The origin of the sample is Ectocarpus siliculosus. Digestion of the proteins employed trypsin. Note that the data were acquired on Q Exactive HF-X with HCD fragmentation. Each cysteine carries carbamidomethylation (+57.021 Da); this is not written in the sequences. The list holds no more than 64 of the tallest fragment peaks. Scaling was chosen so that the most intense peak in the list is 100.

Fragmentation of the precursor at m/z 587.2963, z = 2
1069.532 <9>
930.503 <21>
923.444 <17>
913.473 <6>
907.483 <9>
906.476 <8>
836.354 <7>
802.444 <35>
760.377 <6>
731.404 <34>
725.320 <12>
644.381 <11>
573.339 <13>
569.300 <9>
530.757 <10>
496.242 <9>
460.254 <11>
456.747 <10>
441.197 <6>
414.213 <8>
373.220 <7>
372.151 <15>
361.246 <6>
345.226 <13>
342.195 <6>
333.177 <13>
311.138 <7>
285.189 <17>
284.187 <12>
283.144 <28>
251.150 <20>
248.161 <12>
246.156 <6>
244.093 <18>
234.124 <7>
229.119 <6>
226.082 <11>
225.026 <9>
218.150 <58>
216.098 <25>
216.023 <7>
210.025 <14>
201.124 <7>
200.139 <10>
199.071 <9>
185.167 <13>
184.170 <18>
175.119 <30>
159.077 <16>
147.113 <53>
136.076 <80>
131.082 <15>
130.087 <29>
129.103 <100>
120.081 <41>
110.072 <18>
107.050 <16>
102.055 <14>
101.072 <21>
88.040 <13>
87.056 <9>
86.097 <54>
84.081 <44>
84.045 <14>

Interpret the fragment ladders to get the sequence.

A precursor at m/z 587.2963 with charge 2+ means a neutral mass of 1172.578 Da.

y series, reading in from the C-terminus, initial value water plus a proton (19.018):
y1 175.119: +156.101 = R
y2 246.156: +71.037 = A
y3 345.226: +99.070 = V
y4 460.254: +115.028 = D
y5 573.339: +113.085 = L/I
y6 644.381: +71.042 = A
y7 731.404: +87.023 = S
y8 802.444: +71.040 = A
y9 930.503: +128.059 = Q
From the last y ion to the intact peptide (MH+): 243.08 = a gap that may be D + Q, or E + N, or G + W (this step gives no order)

b series | from N-terminus | start H+ (1.007):
b2 244.093: +243.086 = a gap that may be D + Q, or E + N, or G + W (this step gives no order)
b3 372.151: +128.058 = Q

Together the steps give [243.086]QASALDVAR, with each open stretch written as its mass. L is written for L/I.

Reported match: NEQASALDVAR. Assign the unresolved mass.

- NE: calculated 243.086, observed 243.086
The whole peptide comes to 1172.579 Da, against 1172.578 measured.

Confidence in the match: secure
Ion assignments:
84.05	E-H2O immonium
86.10	L/I immonium
87.06	a1
88.04	D immonium
101.07	Q immonium
102.06	E immonium
175.12	y1
216.10	a2
226.08	b2-H2O
244.09	b2
246.16	y2
345.23	y3
372.15	b3
456.75	y9-H2O^2+
460.25	y4
573.34	y5
644.38	y6
731.40	y7
802.44	y8
913.47	y9-NH3
930.50	y9